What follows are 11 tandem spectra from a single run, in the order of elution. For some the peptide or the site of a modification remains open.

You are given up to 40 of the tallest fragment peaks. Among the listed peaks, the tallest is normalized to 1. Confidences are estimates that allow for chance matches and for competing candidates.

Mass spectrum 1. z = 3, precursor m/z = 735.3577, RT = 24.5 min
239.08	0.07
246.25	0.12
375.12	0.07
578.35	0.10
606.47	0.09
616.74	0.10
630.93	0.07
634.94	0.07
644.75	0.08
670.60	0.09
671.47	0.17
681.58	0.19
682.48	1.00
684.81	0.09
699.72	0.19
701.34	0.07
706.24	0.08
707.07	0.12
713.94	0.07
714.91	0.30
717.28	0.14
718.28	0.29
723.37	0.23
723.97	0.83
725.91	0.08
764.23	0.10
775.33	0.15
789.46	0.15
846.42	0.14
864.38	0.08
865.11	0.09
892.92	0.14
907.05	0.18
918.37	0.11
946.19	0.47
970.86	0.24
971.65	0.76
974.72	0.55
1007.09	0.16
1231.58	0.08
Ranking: no reliable match

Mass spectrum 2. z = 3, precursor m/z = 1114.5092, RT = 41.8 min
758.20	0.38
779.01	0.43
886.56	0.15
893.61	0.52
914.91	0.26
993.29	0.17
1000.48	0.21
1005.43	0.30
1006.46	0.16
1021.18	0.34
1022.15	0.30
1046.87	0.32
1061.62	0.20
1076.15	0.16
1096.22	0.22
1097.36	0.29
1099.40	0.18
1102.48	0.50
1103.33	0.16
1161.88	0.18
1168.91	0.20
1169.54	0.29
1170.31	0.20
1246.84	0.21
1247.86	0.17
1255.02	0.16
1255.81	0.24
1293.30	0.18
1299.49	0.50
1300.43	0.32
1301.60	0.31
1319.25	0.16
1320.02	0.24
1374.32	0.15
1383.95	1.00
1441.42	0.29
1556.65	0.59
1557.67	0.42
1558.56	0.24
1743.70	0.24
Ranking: {"GFSGLDGAKGDAGPAGP(+15.99)KGEP(+15.99)GSP(+15.99)GENGAP(+15.99)GQMGPR": "25%", "GFSGLDGAKGDAGP(+15.99)AGPKGEP(+15.99)GSP(+15.99)GENGAP(+15.99)GQMGPR": "5%"}
The peaks do not settle the modification site.
Assignments for the first candidate:
758.20	0.38 <y7>
779.01	0.43 <y16^2>
886.56	0.15 <y9>
893.61	0.52 <b20^2>
914.91	0.26 <?>
993.29	0.17 <?>
1000.48	0.21 <y10>
1005.43	0.30 <b11>
1006.46	0.16 <b11+i>
1021.18	0.34 <y21^2>
1022.15	0.30 <?>
1046.87	0.32 <y34^3>
1061.62	0.20 <?>
1076.15	0.16 <?>
1096.22	0.22 <?>
1097.36	0.29 <?>
1099.40	0.18 <?>
1102.48	0.50 <?>
1103.33	0.16 <?>
1161.88	0.18 <?>
1168.91	0.20 <y25^2>
1169.54	0.29 <?>
1170.31	0.20 <?>
1246.84	0.21 <?>
1247.86	0.17 <?>
1255.02	0.16 <y27^2>
1255.81	0.24 <?>
1293.30	0.18 <?>
1299.49	0.50 <y13>
1300.43	0.32 <y13+i>
1301.60	0.31 <?>
1319.25	0.16 <y28^2>
1320.02	0.24 <?>
1374.32	0.15 <y30-H2O^2>
1383.95	1.00 <?>
1441.42	0.29 <b32^2>
1556.65	0.59 <y16>
1557.67	0.42 <y16+i>
1558.56	0.24 <?>
1743.70	0.24 <?>

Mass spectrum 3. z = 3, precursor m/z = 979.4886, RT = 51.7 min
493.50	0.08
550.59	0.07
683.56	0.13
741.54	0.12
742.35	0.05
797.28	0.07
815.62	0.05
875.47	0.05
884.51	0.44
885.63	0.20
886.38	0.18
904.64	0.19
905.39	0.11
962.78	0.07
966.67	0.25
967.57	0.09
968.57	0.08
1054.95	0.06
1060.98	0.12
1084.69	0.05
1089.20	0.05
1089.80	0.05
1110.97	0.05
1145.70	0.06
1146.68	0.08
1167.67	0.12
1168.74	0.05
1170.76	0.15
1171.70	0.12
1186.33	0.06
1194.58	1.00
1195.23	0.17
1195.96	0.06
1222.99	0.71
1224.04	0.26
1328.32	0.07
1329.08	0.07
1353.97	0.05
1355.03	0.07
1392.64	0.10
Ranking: {"GPAGPIGPP(+15.99)GPAGQP(+15.99)GDKGEGGSP(+15.99)GLP(+15.99)GIAGPR": "25%", "GPAGPIGPP(+15.99)GP(+15.99)AGQPGDKGEGGSP(+15.99)GLP(+15.99)GIAGPR": "10%"}
The peaks do not settle the modification site.
Assignments for the first candidate:
493.50	0.08 <b6>
550.59	0.07 <b7>
683.56	0.13 <y7>
741.54	0.12 <y16^2>
742.35	0.05 <?>
797.28	0.07 <?>
815.62	0.05 <y27^3>
875.47	0.05 <?>
884.51	0.44 <?>
885.63	0.20 <?>
886.38	0.18 <?>
904.64	0.19 <y30^3>
905.39	0.11 <?>
962.78	0.07 <?>
966.67	0.25 <y10>
967.57	0.09 <y10+i>
968.57	0.08 <?>
1054.95	0.06 <?>
1060.98	0.12 <y23^2>
1084.69	0.05 <?>
1089.20	0.05 <y24^2>
1089.80	0.05 <?>
1110.97	0.05 <y12>
1145.70	0.06 <y25^2>
1146.68	0.08 <?>
1167.67	0.12 <y13>
1168.74	0.05 <y13+i>
1170.76	0.15 <b14>
1171.70	0.12 <b14+i>
1186.33	0.06 <?>
1194.58	1.00 <y26^2>
1195.23	0.17 <?>
1195.96	0.06 <?>
1222.99	0.71 <y27^2>
1224.04	0.26 <?>
1328.32	0.07 <?>
1329.08	0.07 <?>
1353.97	0.05 <y15>
1355.03	0.07 <?>
1392.64	0.10 <?>

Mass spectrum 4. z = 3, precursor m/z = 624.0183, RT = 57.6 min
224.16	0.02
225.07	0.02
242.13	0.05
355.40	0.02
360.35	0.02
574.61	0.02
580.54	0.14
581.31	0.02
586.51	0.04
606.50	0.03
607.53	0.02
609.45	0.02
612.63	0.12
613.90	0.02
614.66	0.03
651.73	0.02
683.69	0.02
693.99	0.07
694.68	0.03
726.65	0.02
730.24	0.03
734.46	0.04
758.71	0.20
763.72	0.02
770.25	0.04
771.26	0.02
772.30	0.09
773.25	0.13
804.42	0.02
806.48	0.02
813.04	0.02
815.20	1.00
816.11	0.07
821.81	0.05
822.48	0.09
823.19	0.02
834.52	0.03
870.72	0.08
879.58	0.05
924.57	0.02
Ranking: {"IQLELNQVKSE(+57.02)IDRK": "15%", "IQLELNQVKSEID(+57.02)RK": "10%", "IQLELNQVKSEIDRK(+57.02)": "5%", "IQLELNQVK(+57.02)SEIDRK": "5%"}
The peaks do not settle the modification site.
Assignments for the first candidate:
224.16	0.02 <b2-H2O>
225.07	0.02 <?>
242.13	0.05 <b2>
355.40	0.02 <?>
360.35	0.02 <?>
574.61	0.02 <?>
580.54	0.14 <y9^2>
581.31	0.02 <?>
586.51	0.04 <y14^3>
606.50	0.03 <?>
607.53	0.02 <?>
609.45	0.02 <?>
612.63	0.12 <?>
613.90	0.02 <?>
614.66	0.03 <?>
651.73	0.02 <?>
683.69	0.02 <?>
693.99	0.07 <y11^2>
694.68	0.03 <?>
726.65	0.02 <?>
730.24	0.03 <?>
734.46	0.04 <?>
758.71	0.20 <y12^2>
763.72	0.02 <?>
770.25	0.04 <?>
771.26	0.02 <?>
772.30	0.09 <?>
773.25	0.13 <?>
804.42	0.02 <y6>
806.48	0.02 <?>
813.04	0.02 <?>
815.20	1.00 <y13^2>
816.11	0.07 <?>
821.81	0.05 <?>
822.48	0.09 <b7-NH3>
823.19	0.02 <?>
834.52	0.03 <?>
870.72	0.08 <?>
879.58	0.05 <?>
924.57	0.02 <?>

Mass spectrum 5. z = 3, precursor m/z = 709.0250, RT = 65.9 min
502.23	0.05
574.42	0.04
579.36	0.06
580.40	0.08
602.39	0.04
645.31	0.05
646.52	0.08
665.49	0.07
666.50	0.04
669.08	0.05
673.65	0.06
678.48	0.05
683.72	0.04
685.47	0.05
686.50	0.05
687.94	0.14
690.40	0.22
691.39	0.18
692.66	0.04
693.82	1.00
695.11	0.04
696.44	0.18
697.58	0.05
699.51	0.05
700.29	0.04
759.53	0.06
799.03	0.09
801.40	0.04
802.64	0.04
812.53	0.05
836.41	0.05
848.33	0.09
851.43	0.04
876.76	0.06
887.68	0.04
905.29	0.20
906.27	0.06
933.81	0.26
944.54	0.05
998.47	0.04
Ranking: unassigned

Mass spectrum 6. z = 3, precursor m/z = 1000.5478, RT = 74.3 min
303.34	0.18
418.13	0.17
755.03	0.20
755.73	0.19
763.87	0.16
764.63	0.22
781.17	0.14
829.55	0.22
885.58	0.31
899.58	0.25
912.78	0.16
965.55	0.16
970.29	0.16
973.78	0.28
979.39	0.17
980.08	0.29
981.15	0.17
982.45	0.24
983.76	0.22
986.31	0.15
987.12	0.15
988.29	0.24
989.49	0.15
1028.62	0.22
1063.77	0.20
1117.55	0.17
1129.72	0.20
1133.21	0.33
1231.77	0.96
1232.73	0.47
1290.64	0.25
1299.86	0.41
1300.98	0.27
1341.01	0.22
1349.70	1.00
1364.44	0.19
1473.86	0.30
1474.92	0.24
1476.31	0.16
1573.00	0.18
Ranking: {"RLTVTSLQETGLKVNQPASFAVQLN(+0.98)GAR": "85%"}
Molecular formula: C130H219N39O42
Mass error: +0.5 ppm
Share of listed intensity explained: 53%
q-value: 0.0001
From protein: Filamin-C (Flnc, Q8VHX6)
Taxon: Mus musculus
Assignments:
303.34	0.18 <y3>
418.13	0.17 <?>
755.03	0.20 <b14-H2O^2>
755.73	0.19 <?>
763.87	0.16 <b14^2>
764.63	0.22 <?>
781.17	0.14 <?>
829.55	0.22 <y8>
885.58	0.31 <?>
899.58	0.25 <b8>
912.78	0.16 <?>
965.55	0.16 <?>
970.29	0.16 <?>
973.78	0.28 <?>
979.39	0.17 <?>
980.08	0.29 <?>
981.15	0.17 <?>
982.45	0.24 <?>
983.76	0.22 <?>
986.31	0.15 <?>
987.12	0.15 <?>
988.29	0.24 <?>
989.49	0.15 <?>
1028.62	0.22 <b9>
1063.77	0.20 <y10>
1117.55	0.17 <?>
1129.72	0.20 <b10>
1133.21	0.33 <?>
1231.77	0.96 <y12>
1232.73	0.47 <y12+i>
1290.64	0.25 <?>
1299.86	0.41 <b12>
1300.98	0.27 <b12+i>
1341.01	0.22 <?>
1349.70	1.00 <b25^2>
1364.44	0.19 <?>
1473.86	0.30 <y14>
1474.92	0.24 <y14+i>
1476.31	0.16 <?>
1573.00	0.18 <y15>

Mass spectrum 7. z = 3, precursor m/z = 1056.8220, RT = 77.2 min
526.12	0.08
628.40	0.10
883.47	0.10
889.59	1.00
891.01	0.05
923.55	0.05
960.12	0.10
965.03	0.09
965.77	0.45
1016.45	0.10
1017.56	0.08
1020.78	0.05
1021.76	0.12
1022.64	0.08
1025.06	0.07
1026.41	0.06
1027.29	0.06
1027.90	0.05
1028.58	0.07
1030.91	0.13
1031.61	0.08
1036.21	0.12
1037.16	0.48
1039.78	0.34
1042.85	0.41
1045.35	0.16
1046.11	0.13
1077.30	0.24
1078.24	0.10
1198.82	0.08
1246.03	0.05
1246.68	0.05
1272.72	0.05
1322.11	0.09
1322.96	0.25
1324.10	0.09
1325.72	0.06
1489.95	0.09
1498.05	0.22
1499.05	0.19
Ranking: none found

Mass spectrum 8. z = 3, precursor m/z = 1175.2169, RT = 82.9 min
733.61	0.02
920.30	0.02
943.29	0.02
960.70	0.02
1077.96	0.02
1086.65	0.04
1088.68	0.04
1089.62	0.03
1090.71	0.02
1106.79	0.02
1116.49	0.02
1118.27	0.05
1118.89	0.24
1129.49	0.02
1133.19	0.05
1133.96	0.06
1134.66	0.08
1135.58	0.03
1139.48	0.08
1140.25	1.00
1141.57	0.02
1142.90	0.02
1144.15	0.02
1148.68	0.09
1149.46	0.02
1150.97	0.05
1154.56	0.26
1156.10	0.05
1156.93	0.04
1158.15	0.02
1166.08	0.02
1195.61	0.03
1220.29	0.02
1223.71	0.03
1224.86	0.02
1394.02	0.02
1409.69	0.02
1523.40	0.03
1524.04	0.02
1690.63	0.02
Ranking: {"FRC(+57.02)P(+15.99)ETLFQPSFIGM(+15.99)ESAGIHETTYNSIMK": "35%"}
Assignments:
733.61	0.02 <?>
920.30	0.02 <?>
943.29	0.02 <?>
960.70	0.02 <?>
1077.96	0.02 <?>
1086.65	0.04 <y9>
1088.68	0.04 <?>
1089.62	0.03 <?>
1090.71	0.02 <?>
1106.79	0.02 <?>
1116.49	0.02 <?>
1118.27	0.05 <?>
1118.89	0.24 <?>
1129.49	0.02 <?>
1133.19	0.05 <?>
1133.96	0.06 <?>
1134.66	0.08 <?>
1135.58	0.03 <?>
1139.48	0.08 <?>
1140.25	1.00 <?>
1141.57	0.02 <?>
1142.90	0.02 <?>
1144.15	0.02 <?>
1148.68	0.09 <?>
1149.46	0.02 <?>
1150.97	0.05 <?>
1154.56	0.26 <?>
1156.10	0.05 <?>
1156.93	0.04 <?>
1158.15	0.02 <?>
1166.08	0.02 <?>
1195.61	0.03 <b9>
1220.29	0.02 <?>
1223.71	0.03 <y10>
1224.86	0.02 <y10+i>
1394.02	0.02 <y12>
1409.69	0.02 <?>
1523.40	0.03 <?>
1524.04	0.02 <?>
1690.63	0.02 <?>

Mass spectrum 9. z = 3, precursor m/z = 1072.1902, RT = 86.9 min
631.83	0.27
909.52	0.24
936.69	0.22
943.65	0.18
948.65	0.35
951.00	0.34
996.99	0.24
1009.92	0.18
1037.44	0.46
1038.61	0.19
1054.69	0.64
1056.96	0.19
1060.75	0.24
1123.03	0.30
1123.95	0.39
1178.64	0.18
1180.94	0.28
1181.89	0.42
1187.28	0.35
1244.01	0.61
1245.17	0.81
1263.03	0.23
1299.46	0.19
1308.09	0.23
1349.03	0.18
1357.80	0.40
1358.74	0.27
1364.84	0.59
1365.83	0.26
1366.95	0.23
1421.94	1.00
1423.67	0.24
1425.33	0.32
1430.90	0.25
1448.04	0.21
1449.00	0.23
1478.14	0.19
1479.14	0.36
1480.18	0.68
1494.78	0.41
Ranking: no confident match

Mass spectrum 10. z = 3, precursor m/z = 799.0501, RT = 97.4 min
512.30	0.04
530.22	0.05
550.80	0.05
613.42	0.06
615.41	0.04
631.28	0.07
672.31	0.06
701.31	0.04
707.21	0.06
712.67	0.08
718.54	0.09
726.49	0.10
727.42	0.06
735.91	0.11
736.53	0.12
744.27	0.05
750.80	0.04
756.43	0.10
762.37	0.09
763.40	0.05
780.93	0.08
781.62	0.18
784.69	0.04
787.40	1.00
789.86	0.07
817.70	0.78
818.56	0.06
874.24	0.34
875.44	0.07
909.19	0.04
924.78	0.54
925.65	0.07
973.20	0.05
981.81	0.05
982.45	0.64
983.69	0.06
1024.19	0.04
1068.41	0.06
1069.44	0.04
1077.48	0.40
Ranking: {"ELW(+3.99)DTLYQLETDKFEFGEK": "85%"}
Molecular formula: C110H159N23O37
Mass error: +0.7 ppm
Share of listed intensity explained: 58%
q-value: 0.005
From protein: Troponin T, fast skeletal muscle (Tnnt3, Q9QZ47)
Taxon: Mus musculus
Assignments:
512.30	0.04 <?>
530.22	0.05 <b4-H2O>
550.80	0.05 <y9^2>
613.42	0.06 <?>
615.41	0.04 <y10^2>
631.28	0.07 <b5-H2O>
672.31	0.06 <?>
701.31	0.04 <?>
707.21	0.06 <?>
712.67	0.08 <y17-H2O^3>
718.54	0.09 <y17^3>
726.49	0.10 <?>
727.42	0.06 <?>
735.91	0.11 <y12^2>
736.53	0.12 <?>
744.27	0.05 <?>
750.80	0.04 <?>
756.43	0.10 <y6 or b12^2>
762.37	0.09 <b6>
763.40	0.05 <b6+i>
780.93	0.08 <?>
781.62	0.18 <?>
784.69	0.04 <?>
787.40	1.00 <?>
789.86	0.07 <?>
817.70	0.78 <y13^2>
818.56	0.06 <?>
874.24	0.34 <y14^2>
875.44	0.07 <?>
909.19	0.04 <?>
924.78	0.54 <y15^2>
925.65	0.07 <?>
973.20	0.05 <?>
981.81	0.05 <?>
982.45	0.64 <y16^2>
983.69	0.06 <?>
1024.19	0.04 <?>
1068.41	0.06 <?>
1069.44	0.04 <?>
1077.48	0.40 <y17^2>

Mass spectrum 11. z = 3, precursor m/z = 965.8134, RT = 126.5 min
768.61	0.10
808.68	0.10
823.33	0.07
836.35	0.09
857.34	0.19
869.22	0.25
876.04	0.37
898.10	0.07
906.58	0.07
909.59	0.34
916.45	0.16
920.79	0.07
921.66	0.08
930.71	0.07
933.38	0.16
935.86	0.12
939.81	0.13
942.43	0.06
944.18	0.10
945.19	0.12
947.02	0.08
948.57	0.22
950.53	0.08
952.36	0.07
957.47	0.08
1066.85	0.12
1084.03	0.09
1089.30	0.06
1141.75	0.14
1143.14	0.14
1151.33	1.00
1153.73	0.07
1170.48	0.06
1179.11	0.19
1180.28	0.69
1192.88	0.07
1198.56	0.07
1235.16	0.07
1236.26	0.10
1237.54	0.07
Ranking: {"GLTGPIGPP(+15.99)GPAGAP(+15.99)GDKGEAGPSGPP(+15.99)GPTGAR": "25%"}
Assignments:
768.61	0.10 <y8>
808.68	0.10 <?>
823.33	0.07 <?>
836.35	0.09 <?>
857.34	0.19 <?>
869.22	0.25 <y19^2>
876.04	0.37 <?>
898.10	0.07 <?>
906.58	0.07 <b21-H2O^2>
909.59	0.34 <y31^3>
916.45	0.16 <?>
920.79	0.07 <?>
921.66	0.08 <?>
930.71	0.07 <?>
933.38	0.16 <y21^2>
935.86	0.12 <?>
939.81	0.13 <?>
942.43	0.06 <b11-H2O>
944.18	0.10 <b22^2>
945.19	0.12 <?>
947.02	0.08 <y32^3>
948.57	0.22 <?>
950.53	0.08 <?>
952.36	0.07 <?>
957.47	0.08 <?>
1066.85	0.12 <?>
1084.03	0.09 <?>
1089.30	0.06 <?>
1141.75	0.14 <?>
1143.14	0.14 <?>
1151.33	1.00 <?>
1153.73	0.07 <?>
1170.48	0.06 <?>
1179.11	0.19 <y27^2>
1180.28	0.69 <?>
1192.88	0.07 <?>
1198.56	0.07 <?>
1235.16	0.07 <?>
1236.26	0.10 <?>
1237.54	0.07 <?>

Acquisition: The sample was taken from Mus musculus. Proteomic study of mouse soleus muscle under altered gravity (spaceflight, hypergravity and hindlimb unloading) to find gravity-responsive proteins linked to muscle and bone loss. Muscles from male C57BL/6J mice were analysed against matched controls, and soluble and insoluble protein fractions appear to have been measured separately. Recorded for this sample: strain: C57BL/6J; material: soleus muscle; treatment: hypergravity. Digestion was done with trypsin. These spectra were measured on LTQ Orbitrap Elite. MS2 resolution: low (0.5 m/z tolerance).